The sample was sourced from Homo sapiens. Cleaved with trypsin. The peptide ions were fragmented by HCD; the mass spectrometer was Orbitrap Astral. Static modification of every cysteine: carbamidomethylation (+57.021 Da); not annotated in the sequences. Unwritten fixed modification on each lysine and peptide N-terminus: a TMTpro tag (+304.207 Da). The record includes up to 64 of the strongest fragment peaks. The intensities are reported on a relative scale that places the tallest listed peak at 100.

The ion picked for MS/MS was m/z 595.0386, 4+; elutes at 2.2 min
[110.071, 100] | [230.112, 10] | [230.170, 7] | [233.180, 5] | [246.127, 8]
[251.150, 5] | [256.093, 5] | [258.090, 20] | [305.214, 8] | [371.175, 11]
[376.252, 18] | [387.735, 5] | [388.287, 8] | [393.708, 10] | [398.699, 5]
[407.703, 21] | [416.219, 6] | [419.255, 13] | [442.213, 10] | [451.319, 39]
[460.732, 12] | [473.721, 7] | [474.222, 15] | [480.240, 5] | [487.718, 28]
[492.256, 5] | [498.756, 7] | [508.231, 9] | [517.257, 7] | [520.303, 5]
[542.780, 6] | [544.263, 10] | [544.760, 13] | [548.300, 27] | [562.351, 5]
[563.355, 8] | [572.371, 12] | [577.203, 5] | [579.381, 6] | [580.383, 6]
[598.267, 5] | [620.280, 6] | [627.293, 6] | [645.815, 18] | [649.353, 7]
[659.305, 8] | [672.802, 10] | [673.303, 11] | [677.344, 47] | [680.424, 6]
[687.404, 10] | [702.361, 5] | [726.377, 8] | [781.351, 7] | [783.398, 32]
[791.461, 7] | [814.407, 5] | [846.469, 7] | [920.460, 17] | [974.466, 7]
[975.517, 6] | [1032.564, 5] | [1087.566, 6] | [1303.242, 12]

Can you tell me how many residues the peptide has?
It contains 14 residues.

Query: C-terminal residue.
The residue is lysine (K).

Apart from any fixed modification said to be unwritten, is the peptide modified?
No reportable modification.

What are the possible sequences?
NEEHCLPCLHGCDK
Confidence: very high

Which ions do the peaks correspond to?
110.071 immonium H; 251.150 internal LH; 258.090 internal PC; 305.214 tag ion; 371.175 internal CLP; 398.699 b(4)-H2O(2+); 407.703 b(4)(2+); 419.255 b(1); 451.319 y(1); 460.732 y(5)(2+); 487.718 b(5)(2+); 508.231 internal HCLP; 520.303 a(2); 544.263 b(6)(2+); 544.760 b(6)(2+) 13C; 548.300 b(2); 645.815 y(8)(2+); 649.353 a(3); 672.802 b(8)(2+); 673.303 b(8)(2+) 13C; 677.344 b(3); 702.361 y(9)(2+); 726.377 y(3); 783.398 y(4); 814.407 b(4); 920.460 y(5)

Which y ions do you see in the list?
y1, y3, y4, y5, y8 and y9.